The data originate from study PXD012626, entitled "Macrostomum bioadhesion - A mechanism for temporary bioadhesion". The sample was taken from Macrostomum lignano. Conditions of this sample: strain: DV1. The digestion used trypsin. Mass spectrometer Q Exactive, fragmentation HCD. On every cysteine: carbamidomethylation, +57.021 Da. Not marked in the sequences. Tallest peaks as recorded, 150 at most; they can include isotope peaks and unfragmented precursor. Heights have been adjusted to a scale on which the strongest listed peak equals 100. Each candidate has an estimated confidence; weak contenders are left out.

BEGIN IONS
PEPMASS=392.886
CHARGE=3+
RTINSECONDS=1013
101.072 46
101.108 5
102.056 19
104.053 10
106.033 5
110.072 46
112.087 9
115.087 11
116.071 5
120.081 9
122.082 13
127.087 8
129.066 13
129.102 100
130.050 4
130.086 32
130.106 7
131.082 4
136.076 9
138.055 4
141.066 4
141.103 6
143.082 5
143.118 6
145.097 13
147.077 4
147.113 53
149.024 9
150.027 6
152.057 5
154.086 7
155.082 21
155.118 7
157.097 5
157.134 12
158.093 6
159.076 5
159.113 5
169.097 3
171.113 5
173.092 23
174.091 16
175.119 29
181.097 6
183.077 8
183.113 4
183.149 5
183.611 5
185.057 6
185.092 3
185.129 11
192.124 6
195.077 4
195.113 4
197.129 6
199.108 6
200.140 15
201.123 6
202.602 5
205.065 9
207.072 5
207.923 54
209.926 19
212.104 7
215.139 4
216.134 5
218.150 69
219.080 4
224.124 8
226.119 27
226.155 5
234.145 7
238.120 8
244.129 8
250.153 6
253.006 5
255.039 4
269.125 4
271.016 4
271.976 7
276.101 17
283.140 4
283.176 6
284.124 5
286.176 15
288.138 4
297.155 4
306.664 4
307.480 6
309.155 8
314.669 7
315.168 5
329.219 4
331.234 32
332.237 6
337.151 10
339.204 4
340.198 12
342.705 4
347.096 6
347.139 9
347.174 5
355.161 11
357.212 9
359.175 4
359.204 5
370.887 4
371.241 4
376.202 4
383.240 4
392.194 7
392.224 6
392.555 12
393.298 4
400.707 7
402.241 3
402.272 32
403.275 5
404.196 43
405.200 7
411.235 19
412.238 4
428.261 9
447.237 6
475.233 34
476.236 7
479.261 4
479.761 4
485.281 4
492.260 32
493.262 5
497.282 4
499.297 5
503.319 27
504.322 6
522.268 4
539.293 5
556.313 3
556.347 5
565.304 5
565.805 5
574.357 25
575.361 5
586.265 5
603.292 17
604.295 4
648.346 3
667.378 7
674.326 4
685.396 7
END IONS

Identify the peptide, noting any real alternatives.
KAM(+15.99)GAQATALAK
Match probability: 99%

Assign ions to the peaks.
imm. Q 101.072; a1 101.108; imm. M 104.053; y1-H2O 129.102; y1-NH3 130.086; y1-H2O 13C 130.106; y1 147.113; b3^2+ 174.091; b2-NH3 183.113; b2 200.140; y2-NH3 201.123; b4^2+ 202.602; y2 218.150; internal ATA-H2O 226.119; b5^2+ 238.120; internal ATA 244.129; internal AM(+15.99)G 276.101; b3-CH4SO 283.176; internal TAL 286.176; y3 331.234; y3 13C 332.237; b4-CH4SO 340.198; y7-H2O^2+ 342.705; internal AM(+15.99)GA 347.139; b3 347.174; internal ATAL 357.212; a4 376.202; y4 402.272; y4 13C 403.275; b4 404.196; b4 13C 405.200; b5-CH4SO 411.235; b5-CH4SO 13C 412.238; a5 447.237; b5 475.233; b5 13C 476.236; y5 503.319; y5 13C 504.322; b6-CH4SO 539.293; y6-H2O 556.347; y6 574.357; y6 13C 575.361; b6-NH3 586.265; b6 603.292; b6 13C 604.295; b7 674.326

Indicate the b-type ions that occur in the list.
b2, b3, b4, b5, b6 and b7.

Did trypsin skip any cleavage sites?
It contains 1, located after K1.

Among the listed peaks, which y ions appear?
y1, y2, y3, y4, y5 and y6.